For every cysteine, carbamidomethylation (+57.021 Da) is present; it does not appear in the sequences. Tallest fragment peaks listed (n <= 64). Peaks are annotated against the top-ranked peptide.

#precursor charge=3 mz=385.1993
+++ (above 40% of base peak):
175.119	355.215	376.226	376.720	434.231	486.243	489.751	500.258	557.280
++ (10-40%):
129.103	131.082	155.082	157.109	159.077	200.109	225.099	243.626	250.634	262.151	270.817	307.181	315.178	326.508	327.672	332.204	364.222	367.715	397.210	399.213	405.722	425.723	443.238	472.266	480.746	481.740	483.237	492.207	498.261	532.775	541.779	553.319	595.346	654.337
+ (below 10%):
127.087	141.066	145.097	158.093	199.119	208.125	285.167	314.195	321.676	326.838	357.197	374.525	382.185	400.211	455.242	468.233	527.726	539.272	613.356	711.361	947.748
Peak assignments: y1-H2O at 157.11; b3^2 at 158.09; y1 at 175.12; y3^2 at 200.11; y4^2 at 243.63; b5^2 at 250.63; y2 at 262.15; b3 at 315.18; y6^2 at 327.67; y3-NH3 at 382.19; y3 at 399.21; b4 at 443.24; y4-H2O at 468.23; a5 at 472.27; b5-NH3 at 483.24; y4 at 486.24; b5 at 500.26; y5-H2O at 539.27; y5 at 557.28; y6 at 654.34; y7 at 711.36
First choice: RASQGPASHSR (prob. 99%)
Calculated monoisotopic mass: 1152.5748 Da | Error: +1.1 ppm | Share of listed intensity explained: 40% | From protein: Solute carrier family 15 member 3 (SLC15A3, Q8IY34) | Stretches of unproven order: R1-S3

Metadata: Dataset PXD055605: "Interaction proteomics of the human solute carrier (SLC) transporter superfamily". The sample was obtained from Homo sapiens. Digestion of the proteins employed trypsin. The measurements used Q Exactive as the mass spectrometer and HCD for fragmentation.